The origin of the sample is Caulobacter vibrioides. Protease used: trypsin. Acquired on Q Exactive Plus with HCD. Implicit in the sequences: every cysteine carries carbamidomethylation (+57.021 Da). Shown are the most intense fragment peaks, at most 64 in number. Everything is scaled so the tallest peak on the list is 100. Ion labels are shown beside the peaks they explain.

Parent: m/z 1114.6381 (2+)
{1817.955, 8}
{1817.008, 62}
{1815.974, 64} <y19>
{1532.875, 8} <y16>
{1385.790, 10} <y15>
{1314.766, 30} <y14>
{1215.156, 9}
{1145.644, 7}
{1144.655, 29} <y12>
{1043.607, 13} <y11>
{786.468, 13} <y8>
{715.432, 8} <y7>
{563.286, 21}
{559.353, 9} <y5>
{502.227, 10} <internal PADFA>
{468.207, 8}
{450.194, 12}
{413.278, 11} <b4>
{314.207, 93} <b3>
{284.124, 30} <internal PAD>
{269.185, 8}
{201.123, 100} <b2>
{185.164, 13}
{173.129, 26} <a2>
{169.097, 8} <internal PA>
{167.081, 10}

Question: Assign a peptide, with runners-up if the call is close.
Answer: TVIVPADFAGLTGTVAGVGELIK (0.90)

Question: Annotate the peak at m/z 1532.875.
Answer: That's y16 at m/z 1532.875, in other words the last 16 residues (FAGLTGTVAGVGELIK), charge 1+.

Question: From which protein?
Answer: Protein QmcA (CCNA_03485, A0A0H3CDE5), residues 275 to 297.